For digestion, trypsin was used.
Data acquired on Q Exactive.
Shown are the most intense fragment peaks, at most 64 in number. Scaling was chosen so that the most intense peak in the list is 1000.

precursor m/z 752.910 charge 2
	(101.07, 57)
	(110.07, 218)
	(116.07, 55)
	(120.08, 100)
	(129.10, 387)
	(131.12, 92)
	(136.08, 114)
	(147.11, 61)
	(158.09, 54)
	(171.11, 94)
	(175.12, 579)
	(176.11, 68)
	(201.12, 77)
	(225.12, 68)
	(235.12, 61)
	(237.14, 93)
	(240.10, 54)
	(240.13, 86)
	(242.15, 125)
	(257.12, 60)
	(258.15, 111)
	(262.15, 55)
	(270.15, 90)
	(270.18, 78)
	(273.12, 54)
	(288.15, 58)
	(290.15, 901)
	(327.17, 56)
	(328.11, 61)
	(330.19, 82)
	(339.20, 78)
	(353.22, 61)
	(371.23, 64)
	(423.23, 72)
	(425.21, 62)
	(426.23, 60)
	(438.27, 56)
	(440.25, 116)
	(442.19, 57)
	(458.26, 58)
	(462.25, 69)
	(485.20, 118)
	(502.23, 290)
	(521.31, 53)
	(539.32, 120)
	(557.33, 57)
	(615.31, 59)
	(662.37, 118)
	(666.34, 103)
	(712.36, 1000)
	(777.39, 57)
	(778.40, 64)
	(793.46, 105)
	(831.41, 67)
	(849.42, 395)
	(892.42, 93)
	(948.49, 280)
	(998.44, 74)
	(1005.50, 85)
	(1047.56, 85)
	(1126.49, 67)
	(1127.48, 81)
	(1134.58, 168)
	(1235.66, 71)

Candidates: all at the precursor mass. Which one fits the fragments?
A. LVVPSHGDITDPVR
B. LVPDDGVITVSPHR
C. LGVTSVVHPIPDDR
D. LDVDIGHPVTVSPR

Option C, LGVTSVVHPIPDDR. The matched b and y ions number 2 for A, 1 for B, 16 for C and 2 for D.

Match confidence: firm, 99%
Peak identities: 110.07 imm(H), 158.09 y(1)-NH3, 171.11 b(2), 175.12 y(1), 201.12 internal VT, 235.12 internal HP, 237.14 internal VH, 240.13 internal GVT-H2O, 258.15 internal GVT, 270.15 internal VTS-H2O, 270.18 b(3), 273.12 y(2)-NH3, 288.15 internal VTS, 290.15 y(2), 328.11 internal PDD, 353.22 b(4)-H2O, 371.23 b(4), 425.21 y(7)++, 440.25 b(5)-H2O, 458.26 b(5), 485.20 y(4)-NH3, 502.23 y(4), 539.32 b(6)-H2O, 557.33 b(6), 615.31 y(5), 712.36 y(6), 793.46 b(8), 831.41 y(7)-H2O, 849.42 y(7), 948.49 y(8), 1047.56 y(9), 1134.58 y(10)